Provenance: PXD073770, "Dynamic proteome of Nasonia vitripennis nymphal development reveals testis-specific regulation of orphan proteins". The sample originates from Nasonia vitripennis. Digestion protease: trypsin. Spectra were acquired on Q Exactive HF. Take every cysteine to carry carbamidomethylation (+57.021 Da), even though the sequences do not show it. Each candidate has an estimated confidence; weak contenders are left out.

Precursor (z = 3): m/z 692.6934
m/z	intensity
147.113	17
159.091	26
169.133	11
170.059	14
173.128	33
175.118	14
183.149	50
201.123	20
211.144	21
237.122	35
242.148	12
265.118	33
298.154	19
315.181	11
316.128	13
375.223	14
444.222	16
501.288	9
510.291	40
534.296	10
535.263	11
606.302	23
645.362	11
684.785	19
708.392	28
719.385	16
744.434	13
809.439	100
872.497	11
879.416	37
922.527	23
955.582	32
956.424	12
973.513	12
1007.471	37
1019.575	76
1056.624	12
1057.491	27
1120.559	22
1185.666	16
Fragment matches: 147.113 (y1 +K), 375.223 (y3 +VE), 708.392 (y6 +GYI), 809.439 (y7 +T), 922.527 (y8 +I), 1019.575 (y9 +P), 510.291 (y9^2+), 315.181 (b2 +WK), 444.222 (b3 +E), 1057.491 (b10), 501.288 (y9-H2O^2+), 298.154 (b2-NH3), 183.149 (int PI-CO), 211.144 (int PI), 645.362 (int PITGYI), 159.091 (Imm-W)
Sequence: WKEPVSDGGTPITGYIVEK
Match probability: 90%
Molecular formula: C95H146N22O30 | Calculated mass: 2075.0575 Da | Explained intensity: 51% | Bond coverage: 8 of 18 | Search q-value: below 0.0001 | Precursor neutral mass: 2075.058 Da
Further peaks fit a co-eluting peptide: TYIQCIASICR (2+, m/z 692.84): 175.118 (y1), 265.118 (b2), 535.263 (y4), 606.302 (y5), 719.385 (y6), 879.416 (y7), 1007.471 (y8), 1120.559 (y9)